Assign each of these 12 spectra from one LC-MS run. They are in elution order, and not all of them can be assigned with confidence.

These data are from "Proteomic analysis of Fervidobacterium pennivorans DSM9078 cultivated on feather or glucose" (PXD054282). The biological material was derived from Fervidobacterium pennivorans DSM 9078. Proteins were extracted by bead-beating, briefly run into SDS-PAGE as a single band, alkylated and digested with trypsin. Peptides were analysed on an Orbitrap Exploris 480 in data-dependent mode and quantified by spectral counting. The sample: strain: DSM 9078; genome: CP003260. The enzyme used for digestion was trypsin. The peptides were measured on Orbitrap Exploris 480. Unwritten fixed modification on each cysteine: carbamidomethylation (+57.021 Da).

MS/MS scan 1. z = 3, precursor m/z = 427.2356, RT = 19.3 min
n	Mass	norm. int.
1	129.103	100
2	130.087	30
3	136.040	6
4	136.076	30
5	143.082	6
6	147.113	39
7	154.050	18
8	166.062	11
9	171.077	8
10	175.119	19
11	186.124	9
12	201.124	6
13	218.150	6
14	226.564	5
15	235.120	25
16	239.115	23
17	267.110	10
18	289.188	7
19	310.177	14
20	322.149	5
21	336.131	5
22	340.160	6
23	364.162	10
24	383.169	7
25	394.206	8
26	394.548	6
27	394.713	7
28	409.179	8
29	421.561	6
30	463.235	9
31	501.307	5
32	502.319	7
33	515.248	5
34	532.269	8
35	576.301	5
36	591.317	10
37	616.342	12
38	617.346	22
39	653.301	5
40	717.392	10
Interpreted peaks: y1 = 147.113; y2 = 310.177; y10^2+ = 576.301; b2 = 186.124; y1-18 = 129.103; y1-17 = 130.087; precursor-17^3+ = 421.561; immonium Y = 136.076
Sequence: KGDKEAELVYK, probability 90%

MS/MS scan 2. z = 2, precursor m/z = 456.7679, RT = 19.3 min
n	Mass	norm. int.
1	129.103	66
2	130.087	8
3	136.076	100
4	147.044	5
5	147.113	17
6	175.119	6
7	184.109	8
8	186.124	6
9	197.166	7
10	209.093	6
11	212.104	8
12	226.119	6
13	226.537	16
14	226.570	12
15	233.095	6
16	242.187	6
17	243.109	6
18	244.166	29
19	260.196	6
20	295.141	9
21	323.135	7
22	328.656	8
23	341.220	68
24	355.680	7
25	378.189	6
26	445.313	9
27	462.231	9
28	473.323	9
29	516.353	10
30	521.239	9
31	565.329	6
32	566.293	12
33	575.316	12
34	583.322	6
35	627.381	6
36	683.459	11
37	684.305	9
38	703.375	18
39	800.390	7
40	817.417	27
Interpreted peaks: y1 = 147.113; y4 = 473.323; y6 = 683.459; y1-18 = 129.103; y1-17 = 130.087
Sequence: NDPLIGRK, probability 90%

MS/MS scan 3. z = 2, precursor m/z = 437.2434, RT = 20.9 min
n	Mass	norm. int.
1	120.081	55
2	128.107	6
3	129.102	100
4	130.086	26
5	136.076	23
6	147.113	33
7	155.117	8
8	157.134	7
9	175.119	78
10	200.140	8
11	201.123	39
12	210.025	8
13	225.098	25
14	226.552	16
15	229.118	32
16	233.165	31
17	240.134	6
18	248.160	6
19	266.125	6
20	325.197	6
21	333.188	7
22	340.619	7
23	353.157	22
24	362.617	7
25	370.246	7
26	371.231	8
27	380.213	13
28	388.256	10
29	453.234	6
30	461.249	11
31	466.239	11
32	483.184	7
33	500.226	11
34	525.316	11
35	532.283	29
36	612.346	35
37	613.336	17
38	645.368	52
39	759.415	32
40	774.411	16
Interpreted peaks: y1 = 175.119; y3 = 333.188; y4 = 461.249; y5 = 532.283; y6 = 645.368; y7 = 774.411; b2 = 229.118; a2 = 201.123
Sequence: VELAQTGR, probability 99%
Apparently also in the isolation window: IFSHQLK [z=2] - y1 = 147.113; y3 = 388.256; y4 = 525.316; y5 = 612.346; y6 = 759.415

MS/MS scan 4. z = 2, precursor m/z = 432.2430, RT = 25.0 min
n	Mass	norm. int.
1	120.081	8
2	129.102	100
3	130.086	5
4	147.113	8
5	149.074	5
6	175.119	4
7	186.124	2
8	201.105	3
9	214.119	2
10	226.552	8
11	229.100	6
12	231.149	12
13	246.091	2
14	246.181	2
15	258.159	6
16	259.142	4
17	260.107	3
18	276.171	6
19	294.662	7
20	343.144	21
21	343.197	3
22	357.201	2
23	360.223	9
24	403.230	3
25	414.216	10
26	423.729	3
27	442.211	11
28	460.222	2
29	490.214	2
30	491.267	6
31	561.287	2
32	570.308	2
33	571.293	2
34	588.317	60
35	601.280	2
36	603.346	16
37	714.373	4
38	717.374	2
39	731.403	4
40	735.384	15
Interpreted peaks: y1 = 147.113; y2 = 246.181; y3 = 360.223; y4 = 491.267; y5 = 588.317; y5^2+ = 294.662; y6 = 735.384; b2 = 276.171; b6 = 717.374; y1-18 = 129.102; y1-17 = 130.086; y3-17 = 343.197; y5-17 = 571.293; b2-18 = 258.159; b2-17 = 259.142; b5-17 = 601.280; precursor-17^2+ = 423.729; internal PMN = 343.144; internal PMNV = 442.211; internal FPMN = 490.214; immonium F = 120.081
Sequence: KFPMNVK, probability 99%
Apparently also in the isolation window: MQSIVER [z=2] - y1 = 175.119; b2 = 260.107; y3 = 403.230; b4 = 460.222; y5 = 603.346; y6 = 731.403

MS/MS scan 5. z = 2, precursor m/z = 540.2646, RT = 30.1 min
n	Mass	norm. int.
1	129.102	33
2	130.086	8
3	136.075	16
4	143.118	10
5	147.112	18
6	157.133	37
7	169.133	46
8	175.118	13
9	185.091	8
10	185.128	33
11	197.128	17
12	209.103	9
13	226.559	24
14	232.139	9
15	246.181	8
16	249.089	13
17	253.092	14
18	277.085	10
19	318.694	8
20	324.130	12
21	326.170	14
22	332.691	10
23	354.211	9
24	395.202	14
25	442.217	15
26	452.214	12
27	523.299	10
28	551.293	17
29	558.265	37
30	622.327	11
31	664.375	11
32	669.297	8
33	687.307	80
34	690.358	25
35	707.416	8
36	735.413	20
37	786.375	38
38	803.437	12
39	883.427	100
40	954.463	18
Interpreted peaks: y1 = 147.112; y2 = 246.181; y6 = 690.358; y7 = 803.437; b2 = 277.085; y1-18 = 129.102; y1-17 = 130.086; b3-64 = 326.170; a2 = 249.089
Sequence: M[Oxidation]EINAQMVK, probability 90%
Apparently also in the isolation window: LAVKDHAPVEYYGR [z=3] - y1 = 175.118; b2 = 185.128; y2 = 232.139; y3 = 395.202; y4 = 558.265; b6 = 664.375; y5 = 687.307; b7 = 735.413; y6 = 786.375; y7 = 883.427; y8 = 954.463

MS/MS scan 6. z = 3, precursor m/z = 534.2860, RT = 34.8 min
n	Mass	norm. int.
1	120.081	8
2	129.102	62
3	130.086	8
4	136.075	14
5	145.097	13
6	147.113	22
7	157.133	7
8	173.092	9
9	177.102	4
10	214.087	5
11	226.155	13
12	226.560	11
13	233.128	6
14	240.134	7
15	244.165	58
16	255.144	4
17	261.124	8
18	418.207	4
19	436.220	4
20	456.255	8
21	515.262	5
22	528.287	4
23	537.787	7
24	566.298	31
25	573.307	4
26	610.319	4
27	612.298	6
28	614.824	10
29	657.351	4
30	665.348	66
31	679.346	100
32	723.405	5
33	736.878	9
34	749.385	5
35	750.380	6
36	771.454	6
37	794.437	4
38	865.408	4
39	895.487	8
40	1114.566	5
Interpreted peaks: y1 = 147.113; y2 = 244.165; b4 = 456.255; b9^2+ = 537.787; b10^2+ = 566.298; b11^2+ = 614.824; b12^2+ = 679.346; y1-18 = 129.102; y1-17 = 130.086; y2-18 = 226.155; b10-17 = 1114.566; a2 = 157.133; precursor-18^3+ = 528.287; immonium Y = 136.075
Sequence: AIRDYLRGEGPEPK, probability 90%

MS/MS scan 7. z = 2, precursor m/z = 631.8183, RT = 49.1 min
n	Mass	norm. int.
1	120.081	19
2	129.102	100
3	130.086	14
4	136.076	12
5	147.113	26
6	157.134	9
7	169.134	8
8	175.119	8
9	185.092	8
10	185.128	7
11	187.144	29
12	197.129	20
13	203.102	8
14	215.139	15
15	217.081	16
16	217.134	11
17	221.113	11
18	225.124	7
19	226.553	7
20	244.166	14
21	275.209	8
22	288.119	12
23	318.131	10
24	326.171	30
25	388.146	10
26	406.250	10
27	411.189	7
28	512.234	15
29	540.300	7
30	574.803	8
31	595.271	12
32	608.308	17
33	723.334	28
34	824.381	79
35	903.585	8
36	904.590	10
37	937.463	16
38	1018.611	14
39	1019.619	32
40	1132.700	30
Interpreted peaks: y1 = 147.113; y2 = 275.209; y3 = 406.250; y5 = 608.308; y6 = 723.334; y7 = 824.381; y8 = 937.463; b2 = 225.124; b3 = 326.171; b5 = 540.300; y1-18 = 129.102; y1-17 = 130.086; a2 = 197.129
Sequence: [Gln->pyro-Glu]-QITLTDSDMKK, probability 99%

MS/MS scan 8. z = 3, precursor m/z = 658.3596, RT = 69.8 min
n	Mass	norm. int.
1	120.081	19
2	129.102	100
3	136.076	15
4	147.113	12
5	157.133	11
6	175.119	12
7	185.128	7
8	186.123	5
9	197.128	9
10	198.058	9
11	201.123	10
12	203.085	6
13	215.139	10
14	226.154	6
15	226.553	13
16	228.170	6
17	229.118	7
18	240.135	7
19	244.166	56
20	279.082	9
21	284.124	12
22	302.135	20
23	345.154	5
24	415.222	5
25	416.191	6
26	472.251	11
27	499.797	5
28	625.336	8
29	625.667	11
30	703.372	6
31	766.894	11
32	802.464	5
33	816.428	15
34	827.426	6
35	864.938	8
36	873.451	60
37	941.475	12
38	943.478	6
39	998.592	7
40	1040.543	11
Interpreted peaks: y1 = 175.119; y12^2+ = 766.894; y13^2+ = 816.428; y14^2+ = 873.451; y15^3+ = 625.336; b2 = 228.170; y14-17^2+ = 864.938; immonium F = 120.081; y15^3+ M+1 = 625.667
Sequence: VKNVQENLRDLENVFR, probability 90%

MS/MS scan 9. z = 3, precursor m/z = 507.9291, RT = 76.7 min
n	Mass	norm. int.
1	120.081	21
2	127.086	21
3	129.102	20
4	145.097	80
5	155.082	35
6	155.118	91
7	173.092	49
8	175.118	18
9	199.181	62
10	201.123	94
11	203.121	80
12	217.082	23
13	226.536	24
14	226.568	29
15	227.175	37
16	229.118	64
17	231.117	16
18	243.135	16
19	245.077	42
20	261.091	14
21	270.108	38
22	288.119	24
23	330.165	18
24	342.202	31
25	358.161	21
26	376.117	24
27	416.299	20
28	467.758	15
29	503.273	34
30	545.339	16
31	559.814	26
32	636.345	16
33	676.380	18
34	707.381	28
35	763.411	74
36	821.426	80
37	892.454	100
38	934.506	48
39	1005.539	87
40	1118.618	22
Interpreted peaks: y5 = 636.345; y6 = 707.381; y7 = 821.426; y8 = 934.506; y8^2+ = 467.758; b2 = 231.117; y1-18 = 129.102; a2 = 203.121; immonium F = 120.081
Sequence: VMEDILNAFREGK, probability 90%
Apparently also in the isolation window: ATDIILESMEKLR [z=3] - b2 = 173.092; y1 = 175.118; b3 = 288.119; y3 = 416.299; y4 = 545.339; y5 = 676.380; y6 = 763.411; y7 = 892.454; y8 = 1005.539; y9 = 1118.618

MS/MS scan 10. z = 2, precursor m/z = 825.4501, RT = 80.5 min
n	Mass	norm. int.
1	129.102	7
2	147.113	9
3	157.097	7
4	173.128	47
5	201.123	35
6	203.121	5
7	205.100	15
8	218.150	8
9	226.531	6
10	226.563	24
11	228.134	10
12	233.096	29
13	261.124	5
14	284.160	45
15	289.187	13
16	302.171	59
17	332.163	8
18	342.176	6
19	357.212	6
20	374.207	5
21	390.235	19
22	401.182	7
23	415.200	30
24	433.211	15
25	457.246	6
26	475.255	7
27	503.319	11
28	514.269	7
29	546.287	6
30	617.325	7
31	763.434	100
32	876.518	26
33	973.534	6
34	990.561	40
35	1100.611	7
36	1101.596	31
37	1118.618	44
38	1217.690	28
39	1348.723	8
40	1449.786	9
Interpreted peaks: y1 = 147.113; y2 = 218.150; y3 = 289.187; y4 = 390.235; y5 = 503.319; y7 = 763.434; y8 = 876.518; y9 = 990.561; y10 = 1118.618; y11 = 1217.690; y12 = 1348.723; y13 = 1449.786; b2 = 201.123; b3 = 302.171; b4 = 433.211; y1-18 = 129.102; y9-17 = 973.534; y10-18 = 1100.611; y10-17 = 1101.596; b3-18 = 284.160; b4-18 = 415.200; b5-18 = 514.269; a2 = 173.128; internal TM-28 = 205.100; internal VQ = 228.134; internal TM = 233.096; internal PY = 261.124; internal TMV = 332.163; internal VQN = 342.176; internal LTAA = 357.212; internal LPY = 374.207; internal PYLT = 475.255; internal PYLTAA = 617.325
Sequence: SITMVQNLPYLTAAK, probability 99%

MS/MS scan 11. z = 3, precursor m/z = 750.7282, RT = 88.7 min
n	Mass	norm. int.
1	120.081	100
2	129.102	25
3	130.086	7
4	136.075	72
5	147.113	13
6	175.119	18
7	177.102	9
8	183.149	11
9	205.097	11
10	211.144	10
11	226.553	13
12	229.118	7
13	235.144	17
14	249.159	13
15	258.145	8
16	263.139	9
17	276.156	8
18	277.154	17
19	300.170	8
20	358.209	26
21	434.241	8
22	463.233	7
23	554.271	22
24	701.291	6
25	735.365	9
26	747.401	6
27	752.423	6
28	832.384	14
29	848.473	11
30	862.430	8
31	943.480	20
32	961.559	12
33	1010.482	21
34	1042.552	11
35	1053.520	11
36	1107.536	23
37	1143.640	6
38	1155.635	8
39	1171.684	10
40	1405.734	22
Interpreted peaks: y1 = 147.113; y2 = 276.156; y8 = 1010.482; y9 = 1107.536; y9^2+ = 554.271; b11 = 1143.640; y1-18 = 129.102; y1-17 = 130.086; y2-18 = 258.145; immonium F = 120.081
Sequence: GKLIVGTEPTFPPFEFVDEK, probability 60%

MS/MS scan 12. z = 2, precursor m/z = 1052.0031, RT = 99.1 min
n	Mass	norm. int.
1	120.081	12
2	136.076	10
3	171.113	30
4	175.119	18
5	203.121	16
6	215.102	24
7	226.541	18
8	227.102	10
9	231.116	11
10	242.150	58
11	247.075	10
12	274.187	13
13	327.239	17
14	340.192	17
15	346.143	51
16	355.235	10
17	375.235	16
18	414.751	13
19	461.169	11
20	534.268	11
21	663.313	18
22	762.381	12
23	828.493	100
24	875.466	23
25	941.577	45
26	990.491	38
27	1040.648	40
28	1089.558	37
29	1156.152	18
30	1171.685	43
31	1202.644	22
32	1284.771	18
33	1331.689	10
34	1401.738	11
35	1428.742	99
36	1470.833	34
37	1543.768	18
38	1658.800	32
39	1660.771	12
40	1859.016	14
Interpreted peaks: y1 = 175.119; y2 = 274.187; y4 = 534.268; y5 = 663.313; y6 = 762.381; y7 = 875.466; y8 = 990.491; y9 = 1089.558; y10 = 1202.644; y11 = 1331.689; y12 = 1428.742; y13 = 1543.768; y14 = 1658.800; b2 = 215.102; b3 = 346.143; internal MV-28 = 203.121; internal PE = 227.102; internal MV = 231.116; internal DM = 247.075; internal DMVD = 461.169
Sequence: VDMVDDPELVDLVEMEVR, probability 99%